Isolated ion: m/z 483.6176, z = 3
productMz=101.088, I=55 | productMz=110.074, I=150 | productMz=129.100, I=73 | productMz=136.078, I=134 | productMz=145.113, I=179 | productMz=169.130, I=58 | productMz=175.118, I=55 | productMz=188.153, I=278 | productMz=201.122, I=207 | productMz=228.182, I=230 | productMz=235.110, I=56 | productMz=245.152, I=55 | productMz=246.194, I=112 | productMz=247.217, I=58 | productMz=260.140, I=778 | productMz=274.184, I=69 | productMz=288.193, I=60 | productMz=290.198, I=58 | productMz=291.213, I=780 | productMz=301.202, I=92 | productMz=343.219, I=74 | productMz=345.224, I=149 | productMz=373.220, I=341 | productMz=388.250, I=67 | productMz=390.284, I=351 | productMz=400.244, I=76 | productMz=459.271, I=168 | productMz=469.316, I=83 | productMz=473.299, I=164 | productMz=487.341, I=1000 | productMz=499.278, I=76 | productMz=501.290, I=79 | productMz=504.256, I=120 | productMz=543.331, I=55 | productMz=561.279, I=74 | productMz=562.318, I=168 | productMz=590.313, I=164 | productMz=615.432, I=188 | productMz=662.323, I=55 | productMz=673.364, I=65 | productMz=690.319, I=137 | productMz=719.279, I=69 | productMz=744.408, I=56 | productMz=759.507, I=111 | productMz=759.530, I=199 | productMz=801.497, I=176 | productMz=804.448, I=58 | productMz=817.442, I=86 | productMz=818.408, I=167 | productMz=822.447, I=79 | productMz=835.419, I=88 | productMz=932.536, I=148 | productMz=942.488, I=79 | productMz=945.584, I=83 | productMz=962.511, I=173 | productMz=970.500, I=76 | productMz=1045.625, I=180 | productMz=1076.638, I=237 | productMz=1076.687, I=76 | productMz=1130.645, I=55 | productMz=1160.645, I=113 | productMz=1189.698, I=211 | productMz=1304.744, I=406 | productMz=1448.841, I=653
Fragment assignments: 291.213 [y1 +K(+144.10)]; 390.284 [y2 +V]; 487.341 [y3 +P]; 759.530 [y4 +K(+144.10)]; 945.584 [y6 +GE]; 473.299 [y6^2]; 1076.638 [y7 +M]; 1189.698 [y8 +I]; 260.140 [b1 +(+144.10)-D]; 373.220 [b2 +I]; 504.256 [b3 +M]; 561.279 [b4 +G]; 690.319 [b5 +E]; 962.511 [b6 +K(+144.10)]; 274.184 [y1-NH3]; 345.224 [a2]; 662.323 [a5]; 1448.841 [prec]
Putative IDs:
1) (+144.10)-DIMGEK(+144.10)PVK(+144.10) - 65%
2) (+144.10)-DLMGEK(+144.10)PVK(+144.10) - 30%

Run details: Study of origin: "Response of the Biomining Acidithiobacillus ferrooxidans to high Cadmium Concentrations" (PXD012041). The specimen is from Acidithiobacillus ferrooxidans ATCC 53993. Recorded for this sample: strain: ATCC 53993; material: cells; itraq mix: control (114), adapted to 100 mM CdSO4 (115), 60 min shock in 75 mM CdSO4 (116). The proteins were cleaved with trypsin. Instrument = TripleTOF 5600.